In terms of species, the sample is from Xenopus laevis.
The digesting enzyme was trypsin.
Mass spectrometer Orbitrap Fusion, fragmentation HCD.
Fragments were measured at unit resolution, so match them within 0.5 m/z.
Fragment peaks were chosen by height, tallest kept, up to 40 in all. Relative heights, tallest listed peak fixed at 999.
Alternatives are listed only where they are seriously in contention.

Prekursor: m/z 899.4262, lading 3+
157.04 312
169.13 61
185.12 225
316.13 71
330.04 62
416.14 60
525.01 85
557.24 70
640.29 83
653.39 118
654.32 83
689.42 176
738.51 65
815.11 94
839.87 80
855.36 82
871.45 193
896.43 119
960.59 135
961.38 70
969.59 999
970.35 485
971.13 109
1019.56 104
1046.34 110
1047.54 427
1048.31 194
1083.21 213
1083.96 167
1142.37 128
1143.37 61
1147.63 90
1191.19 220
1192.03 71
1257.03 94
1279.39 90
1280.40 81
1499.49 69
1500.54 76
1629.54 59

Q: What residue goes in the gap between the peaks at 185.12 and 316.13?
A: Gap 131.01: methionine (M), residue mass 131.04.

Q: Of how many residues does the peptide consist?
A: It contains 25 residues.

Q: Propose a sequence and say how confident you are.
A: AIMSEAGVPVIEGYHGDDQSDQHLK, probability 0.99

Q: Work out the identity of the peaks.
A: 157.04 (a2+), 185.12 (b2+), 316.13 (b3+), 525.01 (y4+), 640.29 (y5+), 815.11 (y14++), 855.36 (y7+), 871.45 (y15++), 960.59 (y17-H2O++), 969.59 (y17++), 1047.54 (y19++), 1083.21 (y20++), 1142.37 (y10+), 1143.37 (y10+ isotope), 1147.63 (y21++), 1191.19 (y22++), 1257.03 (y23++), 1279.39 (y11+), 1280.40 (y11+ isotope), 1499.49 (y13+), 1500.54 (y13+ isotope)